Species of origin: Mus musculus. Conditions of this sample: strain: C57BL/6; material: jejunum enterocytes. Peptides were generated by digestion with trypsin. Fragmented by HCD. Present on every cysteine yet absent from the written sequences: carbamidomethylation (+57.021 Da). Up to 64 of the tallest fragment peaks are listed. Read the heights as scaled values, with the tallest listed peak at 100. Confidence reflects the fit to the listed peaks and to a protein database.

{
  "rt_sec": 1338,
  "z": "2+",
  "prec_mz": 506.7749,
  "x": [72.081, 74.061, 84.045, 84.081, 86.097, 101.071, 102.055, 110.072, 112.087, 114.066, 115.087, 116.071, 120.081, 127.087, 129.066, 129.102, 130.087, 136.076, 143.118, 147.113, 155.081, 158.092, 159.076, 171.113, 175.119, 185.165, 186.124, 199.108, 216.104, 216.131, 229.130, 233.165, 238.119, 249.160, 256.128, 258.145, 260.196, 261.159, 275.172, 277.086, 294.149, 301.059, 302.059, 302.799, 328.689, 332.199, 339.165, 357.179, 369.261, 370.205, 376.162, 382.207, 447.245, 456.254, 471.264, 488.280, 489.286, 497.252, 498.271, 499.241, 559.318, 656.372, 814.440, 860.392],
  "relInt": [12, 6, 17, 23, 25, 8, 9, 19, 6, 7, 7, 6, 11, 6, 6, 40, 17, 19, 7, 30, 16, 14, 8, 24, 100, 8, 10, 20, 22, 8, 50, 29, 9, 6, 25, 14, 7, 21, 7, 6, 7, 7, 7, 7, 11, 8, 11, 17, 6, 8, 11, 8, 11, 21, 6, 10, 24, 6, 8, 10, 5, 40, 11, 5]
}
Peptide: TPGTPAGGVQK - firm, 99%
Mods: none; Molecular formula: C43H73N13O15; Theoretical neutral mass: 1011.5349 Da; Bond coverage: 8 of 10; Protein match: NACHT, LRR and PYD domains-containing protein 6 (Nlrp6, Q91WS2); Species: Mus musculus; Measured neutral mass: 1011.535 Da; Order not fixed by the main ion series: G7-V9
Fragment ions: 147.113 = y1 +K, 275.172 = y2 +Q, 488.280 = y5 +GGV, 559.318 = y6 +A, 656.372 = y7 +P, 328.689 = y7(2+), 814.440 = y9 +GT, 456.254 = y10(2+) +P, 199.108 = b2 +TP, 256.128 = b3 +G, 357.179 = b4 +T, 129.102 = y1-H2O, 130.087 = y1-NH3, 258.145 = y2-NH3, 370.205 = y8-H2O(2+), 447.245 = y10-H2O(2+), 238.119 = b3-H2O, 339.165 = b4-H2O, 74.061 = a1, 171.113 = a2, 382.207 = internal PAGGV, 72.081 = immonium V, 84.045 = immonium Q-NH3, 84.081 = immonium K-NH3, 101.071 = immonium Q